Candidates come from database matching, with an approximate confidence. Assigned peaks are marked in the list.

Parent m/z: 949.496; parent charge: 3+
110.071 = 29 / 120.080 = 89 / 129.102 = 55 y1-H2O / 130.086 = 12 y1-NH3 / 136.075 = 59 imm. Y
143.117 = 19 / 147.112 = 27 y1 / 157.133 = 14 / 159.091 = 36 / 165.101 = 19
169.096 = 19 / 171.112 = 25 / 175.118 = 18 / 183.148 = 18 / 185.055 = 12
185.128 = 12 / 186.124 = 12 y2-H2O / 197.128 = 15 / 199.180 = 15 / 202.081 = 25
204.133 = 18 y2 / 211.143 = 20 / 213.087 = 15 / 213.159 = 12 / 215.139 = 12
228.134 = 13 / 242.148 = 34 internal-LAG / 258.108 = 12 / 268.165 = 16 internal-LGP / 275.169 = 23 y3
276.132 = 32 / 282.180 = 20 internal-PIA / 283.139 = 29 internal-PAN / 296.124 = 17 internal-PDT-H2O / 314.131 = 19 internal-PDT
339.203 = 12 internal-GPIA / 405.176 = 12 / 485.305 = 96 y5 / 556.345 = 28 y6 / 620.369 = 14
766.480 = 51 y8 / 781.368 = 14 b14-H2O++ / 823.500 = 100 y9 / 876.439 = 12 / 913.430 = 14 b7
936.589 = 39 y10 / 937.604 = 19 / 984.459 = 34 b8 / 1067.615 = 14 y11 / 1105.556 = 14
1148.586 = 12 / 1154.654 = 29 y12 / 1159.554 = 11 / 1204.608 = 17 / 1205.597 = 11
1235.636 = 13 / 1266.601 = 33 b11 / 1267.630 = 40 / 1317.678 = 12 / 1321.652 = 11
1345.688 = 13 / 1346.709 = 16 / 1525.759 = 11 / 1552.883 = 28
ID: YKDIYTEAPANPDTLSMLGPIAPLAGK, probability 99%

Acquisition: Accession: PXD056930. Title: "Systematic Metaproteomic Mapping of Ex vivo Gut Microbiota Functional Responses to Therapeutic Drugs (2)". Experimental condition: organism: human gut metagenome; material: feces (ex vivo cultured gut microbiota). The protease used was trypsin. Instrument = Orbitrap Exploris 480; fragmentation = HCD.